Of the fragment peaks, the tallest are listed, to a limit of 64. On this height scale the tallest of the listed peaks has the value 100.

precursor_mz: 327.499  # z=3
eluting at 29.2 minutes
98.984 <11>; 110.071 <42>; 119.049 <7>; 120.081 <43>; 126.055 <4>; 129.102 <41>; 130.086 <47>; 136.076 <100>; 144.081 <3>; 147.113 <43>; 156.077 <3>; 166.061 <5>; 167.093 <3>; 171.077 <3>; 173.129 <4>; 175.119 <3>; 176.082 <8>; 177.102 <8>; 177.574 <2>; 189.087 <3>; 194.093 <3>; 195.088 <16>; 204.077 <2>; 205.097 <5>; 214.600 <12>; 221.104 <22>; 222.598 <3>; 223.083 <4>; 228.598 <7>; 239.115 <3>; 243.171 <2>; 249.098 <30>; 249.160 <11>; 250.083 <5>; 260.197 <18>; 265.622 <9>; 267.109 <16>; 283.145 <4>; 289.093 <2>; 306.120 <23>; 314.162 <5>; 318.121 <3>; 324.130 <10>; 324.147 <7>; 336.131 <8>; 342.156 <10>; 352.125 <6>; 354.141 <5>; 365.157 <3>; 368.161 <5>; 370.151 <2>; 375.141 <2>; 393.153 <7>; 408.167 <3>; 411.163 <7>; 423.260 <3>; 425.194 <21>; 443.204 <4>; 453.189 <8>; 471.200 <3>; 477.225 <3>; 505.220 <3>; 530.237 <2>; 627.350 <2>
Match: SEHGFYLK [near certain, 98%]
Calculated mass: 979.4763 Da | Explained intensity: 72% | Bonds covered: 5 of 7 | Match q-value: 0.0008 | Source protein: 5-methyltetrahydropteroyltriglutamate--homocysteine methyltransferase (BvMS1, Q4H1G2) | Residues whose order the peaks leave open: S1-H3
Annotation: 110.071 H immonium; 120.081 F immonium; 129.102 y1-H2O; 130.086 y1-NH3; 136.076 Y immonium; 147.113 y1; 167.093 internal HG-CO; 177.102 internal GF-CO; 177.574 b3++; 189.087 a2; 195.088 internal HG; 205.097 internal GF; 239.115 internal EH-CO; 243.171 y2-NH3; 249.098 internal EH-H2O; 260.197 y2; 267.109 internal EH; 306.120 internal EHG-H2O; 324.130 internal EHG; 336.131 b3-H2O; 342.156 internal HGF; 354.141 b3; 368.161 internal GFY; 393.153 b4-H2O; 411.163 b4; 423.260 y3; 471.200 internal EHGF; 505.220 internal HGFY; 627.350 y5

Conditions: Digestion was done with trypsin. MS2 spectra: HCD, acquired on Orbitrap Fusion.